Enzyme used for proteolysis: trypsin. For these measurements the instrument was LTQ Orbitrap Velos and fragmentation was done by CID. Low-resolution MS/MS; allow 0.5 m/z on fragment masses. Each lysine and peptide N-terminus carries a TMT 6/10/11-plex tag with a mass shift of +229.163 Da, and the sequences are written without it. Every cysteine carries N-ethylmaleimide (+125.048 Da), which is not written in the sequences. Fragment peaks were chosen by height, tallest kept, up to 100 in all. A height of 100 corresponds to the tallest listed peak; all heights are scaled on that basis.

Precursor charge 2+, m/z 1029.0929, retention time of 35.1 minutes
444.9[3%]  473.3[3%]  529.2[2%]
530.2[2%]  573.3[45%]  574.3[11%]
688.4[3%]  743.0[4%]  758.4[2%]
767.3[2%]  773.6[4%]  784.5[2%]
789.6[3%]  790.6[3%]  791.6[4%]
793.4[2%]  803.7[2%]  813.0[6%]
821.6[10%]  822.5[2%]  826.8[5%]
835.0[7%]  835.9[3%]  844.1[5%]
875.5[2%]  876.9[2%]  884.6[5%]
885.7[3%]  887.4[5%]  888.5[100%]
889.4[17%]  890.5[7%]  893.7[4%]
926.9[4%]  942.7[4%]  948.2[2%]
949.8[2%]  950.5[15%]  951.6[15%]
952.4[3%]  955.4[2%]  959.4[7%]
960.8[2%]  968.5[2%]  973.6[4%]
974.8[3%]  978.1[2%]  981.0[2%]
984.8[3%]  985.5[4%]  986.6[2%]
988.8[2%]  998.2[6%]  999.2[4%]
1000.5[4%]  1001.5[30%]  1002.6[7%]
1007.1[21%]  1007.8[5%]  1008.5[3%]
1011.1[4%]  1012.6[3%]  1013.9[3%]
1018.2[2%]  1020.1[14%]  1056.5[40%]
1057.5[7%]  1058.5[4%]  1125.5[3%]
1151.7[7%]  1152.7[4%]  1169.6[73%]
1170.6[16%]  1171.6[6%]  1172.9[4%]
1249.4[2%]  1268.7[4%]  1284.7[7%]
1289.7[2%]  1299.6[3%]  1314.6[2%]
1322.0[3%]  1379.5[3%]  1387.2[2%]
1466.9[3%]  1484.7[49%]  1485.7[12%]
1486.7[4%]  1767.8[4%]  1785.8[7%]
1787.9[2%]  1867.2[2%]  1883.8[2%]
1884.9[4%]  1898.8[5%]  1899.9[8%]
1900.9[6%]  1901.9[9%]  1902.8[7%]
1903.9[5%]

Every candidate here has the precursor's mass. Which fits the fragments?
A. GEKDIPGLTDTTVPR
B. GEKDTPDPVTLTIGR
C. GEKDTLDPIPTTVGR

A
How many b and y ions does each candidate match? 20 for A, 6 for B and 10 for C.

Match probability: 0.99
Matched peaks: 888.5 -> b4, 1169.6 -> y11, 1484.7 -> b10, 573.3 -> y5, 1056.5 -> y10, 1001.5 -> b5, 889.4 -> b4 isotope, 1170.6 -> y11 isotope, 1020.1 -> parent-H2O++, 1485.7 -> b10 isotope, 574.3 -> y5 isotope, 821.6 -> y13++, 1002.6 -> b5 isotope, 1284.7 -> y12, 959.4 -> y9, 1057.5 -> y10 isotope, 1785.8 -> b13, 1268.7 -> b8, 973.6 -> a5, 688.4 -> y6